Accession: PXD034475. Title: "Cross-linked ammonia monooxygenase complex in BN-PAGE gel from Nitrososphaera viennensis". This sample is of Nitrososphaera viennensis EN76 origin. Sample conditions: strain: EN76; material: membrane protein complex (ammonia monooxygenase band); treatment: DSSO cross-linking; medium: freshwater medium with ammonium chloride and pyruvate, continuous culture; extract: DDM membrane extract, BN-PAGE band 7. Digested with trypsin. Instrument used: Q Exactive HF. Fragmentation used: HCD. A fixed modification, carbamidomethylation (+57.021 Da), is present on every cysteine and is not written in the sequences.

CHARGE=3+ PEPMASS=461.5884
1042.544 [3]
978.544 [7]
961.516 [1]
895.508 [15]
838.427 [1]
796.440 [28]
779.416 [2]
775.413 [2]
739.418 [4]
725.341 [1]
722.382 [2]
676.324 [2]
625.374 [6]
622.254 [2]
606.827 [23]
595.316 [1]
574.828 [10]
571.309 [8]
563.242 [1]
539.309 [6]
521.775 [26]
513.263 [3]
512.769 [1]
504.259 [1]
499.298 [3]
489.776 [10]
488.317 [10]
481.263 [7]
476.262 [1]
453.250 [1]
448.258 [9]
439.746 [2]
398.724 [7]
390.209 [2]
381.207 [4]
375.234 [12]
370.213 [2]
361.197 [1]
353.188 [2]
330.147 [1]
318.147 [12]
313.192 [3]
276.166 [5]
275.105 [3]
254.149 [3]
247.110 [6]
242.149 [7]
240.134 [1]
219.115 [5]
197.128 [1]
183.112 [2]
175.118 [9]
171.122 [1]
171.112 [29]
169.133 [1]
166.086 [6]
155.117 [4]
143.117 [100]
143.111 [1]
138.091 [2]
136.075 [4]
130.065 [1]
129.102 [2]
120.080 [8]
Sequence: GIAVM(+15.99)VGNHIVTR [99%]
Modifications: oxidation on M5; Chemical formula: C59H103N19O17S; Intensity explained: 84%; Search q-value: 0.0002; From protein: Uncharacterized protein (NVIE_005330, A0A060HDC1); Residues: 251-263; Protein's organism: Nitrososphaera viennensis; Measured neutral mass: 1381.743 Da
Fragment assignments: 143.117 = a(2)+, 171.112 = b(2)+, 796.440 = y(7)+, 521.775 = y(9)++, 606.827 = y(11)++, 895.508 = y(8)+, 375.234 = y(3)+, 318.147 = AVM(+15.99) internal, 489.776 = y(9)-CH4SO++, 574.828 = y(11)-CH4SO++, 488.317 = y(4)+, 448.258 = y(8)++, 175.118 = y(1)+, 571.309 = y(10)++, 398.724 = y(7)++, 242.149 = b(3)+, 978.544 = y(9)-CH4SO+, 539.309 = y(10)-CH4SO++, 625.374 = y(5)+, 247.110 = VM(+15.99) internal, 276.166 = y(2)+, 219.115 = VM(+15.99)-CO internal, 381.207 = y(10)+++, 739.418 = y(6)+, 513.263 = y(9)-NH3++, 1042.544 = y(9)+, 313.192 = y(5)++, 390.209 = y(7)-NH3++, 779.416 = y(7)-NH3+, 370.213 = y(6)++, 439.746 = y(8)-NH3++, 512.769 = y(9)-H2O++